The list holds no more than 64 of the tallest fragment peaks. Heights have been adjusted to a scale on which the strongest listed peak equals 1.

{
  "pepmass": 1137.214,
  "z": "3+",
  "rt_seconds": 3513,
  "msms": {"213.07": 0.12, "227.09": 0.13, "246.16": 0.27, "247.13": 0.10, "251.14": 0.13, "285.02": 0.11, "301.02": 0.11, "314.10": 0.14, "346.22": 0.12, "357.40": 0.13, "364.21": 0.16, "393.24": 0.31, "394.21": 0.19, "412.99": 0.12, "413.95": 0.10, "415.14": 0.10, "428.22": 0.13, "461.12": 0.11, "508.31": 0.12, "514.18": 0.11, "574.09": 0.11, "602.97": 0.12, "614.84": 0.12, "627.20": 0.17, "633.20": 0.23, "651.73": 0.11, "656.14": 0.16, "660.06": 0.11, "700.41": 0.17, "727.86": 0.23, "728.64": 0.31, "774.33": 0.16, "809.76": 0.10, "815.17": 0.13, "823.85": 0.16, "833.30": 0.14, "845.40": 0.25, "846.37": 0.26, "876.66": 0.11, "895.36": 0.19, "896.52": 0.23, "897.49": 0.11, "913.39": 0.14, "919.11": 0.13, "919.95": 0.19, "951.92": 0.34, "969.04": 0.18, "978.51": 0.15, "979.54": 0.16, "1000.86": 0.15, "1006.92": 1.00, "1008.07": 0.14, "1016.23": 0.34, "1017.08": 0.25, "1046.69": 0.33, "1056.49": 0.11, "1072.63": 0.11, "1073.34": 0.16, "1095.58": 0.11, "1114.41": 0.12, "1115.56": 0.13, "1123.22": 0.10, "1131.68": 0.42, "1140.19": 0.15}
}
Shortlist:
#1 LIHLRPDYSMIDYFHELTHDEEFDFVK, almost certain, 99%
Modifications: none
Theoretical neutral mass: 3408.6125 Da
Matched intensity: 40%
Protein: Uncharacterized protein YdhF (ydhF, O05497)
Protein's organism: Bacillus subtilis
Order taken from the database: L4-D7, Y8-S9, I11-D12, Y13-F14, E16-L17, H19-D20, E21-F23, V26-K27
Fragment matches:
b(2) 227.09
y(2) 246.16
b(3)-H2O 346.22
b(3) 364.21
y(3) 393.24
y(4) 508.31
b(12)^2 727.86
y(17)^3 728.64
y(13)^2 823.85
b(7) 845.40
y(7)-H2O 895.36
y(7) 913.39
b(15)^2 951.92
y(15)^2 or y(23)^3 978.51
b(16)-H2O^2 or b(24)^3 1006.92
b(16)^2 or y(24)^3 1016.23
b(17)^2 1072.63
b(9) 1095.58
b(18)^2 1123.22

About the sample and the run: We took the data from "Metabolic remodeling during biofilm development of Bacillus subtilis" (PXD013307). Sample organism: Bacillus subtilis subsp. subtilis NCIB 3610 = ATCC 6051 = DSM 10. Experimental condition: strain: NCIB 3610; material: pellicle biofilm cells; time: 28 h. Protein digestion was performed with trypsin. The technique used to fragment the peptides was HCD. Expect fragment mass errors of up to 0.5 m/z.